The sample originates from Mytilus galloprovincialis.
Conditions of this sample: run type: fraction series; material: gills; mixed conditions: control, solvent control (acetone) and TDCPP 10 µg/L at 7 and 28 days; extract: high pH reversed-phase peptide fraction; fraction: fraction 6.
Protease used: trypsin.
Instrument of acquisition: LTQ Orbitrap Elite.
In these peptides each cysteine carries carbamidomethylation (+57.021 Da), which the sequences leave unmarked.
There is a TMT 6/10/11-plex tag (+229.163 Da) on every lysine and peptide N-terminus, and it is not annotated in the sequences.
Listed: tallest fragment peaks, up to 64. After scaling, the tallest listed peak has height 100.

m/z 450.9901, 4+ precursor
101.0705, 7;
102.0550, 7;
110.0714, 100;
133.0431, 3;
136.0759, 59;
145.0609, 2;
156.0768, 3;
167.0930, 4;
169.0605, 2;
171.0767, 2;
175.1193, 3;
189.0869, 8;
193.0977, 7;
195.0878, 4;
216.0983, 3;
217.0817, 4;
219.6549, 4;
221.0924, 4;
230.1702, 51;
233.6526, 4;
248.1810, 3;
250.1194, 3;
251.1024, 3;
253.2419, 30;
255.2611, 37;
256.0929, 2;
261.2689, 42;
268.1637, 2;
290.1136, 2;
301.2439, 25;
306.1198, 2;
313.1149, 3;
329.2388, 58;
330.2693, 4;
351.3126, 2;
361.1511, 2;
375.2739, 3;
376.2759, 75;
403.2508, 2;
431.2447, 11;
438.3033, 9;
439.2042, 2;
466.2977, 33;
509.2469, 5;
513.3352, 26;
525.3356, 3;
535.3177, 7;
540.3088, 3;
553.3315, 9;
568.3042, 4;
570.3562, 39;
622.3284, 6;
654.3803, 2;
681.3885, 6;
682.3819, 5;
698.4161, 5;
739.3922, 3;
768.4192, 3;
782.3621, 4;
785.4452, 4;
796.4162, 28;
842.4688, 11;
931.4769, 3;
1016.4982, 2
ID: VHSQ[Deamidated]GGYGSQGHK
Certainty: very strong
Theoretical neutral mass: 1799.9320 Da; Matched intensity: 74%; Backbone bonds with an ion: 11 of 12; Precursor neutral mass: 1799.931 Da; Residues the ladder does not order: Q4-G5
Peaks accounted for: imm Q at 101.0705, imm H at 110.0714, imm Y at 136.0759, int GS at 145.0609, int GH-CO at 167.0930, int SQ[Deamidated]-CO at 189.0869, int GY-CO at 193.0977, int GH at 195.0878, int SQ at 216.0983, int SQ[Deamidated] at 217.0817, int GY at 221.0924, whole tag at 230.1702, b2(2+) at 233.6526, b3-H2O(2+) at 268.1637, a1 at 301.2439, b1 at 329.2388, y1 at 376.2759, a2 at 438.3033, b2 at 466.2977, y2 at 513.3352, a3 at 525.3356, b3-H2O at 535.3177, b3 at 553.3315, y3 at 570.3562, y4-NH3 at 681.3885, y4 at 698.4161, b5 at 739.3922, y5-NH3 at 768.4192, y5 at 785.4452, b6 at 796.4162, y6 at 842.4688, b8 at 1016.4982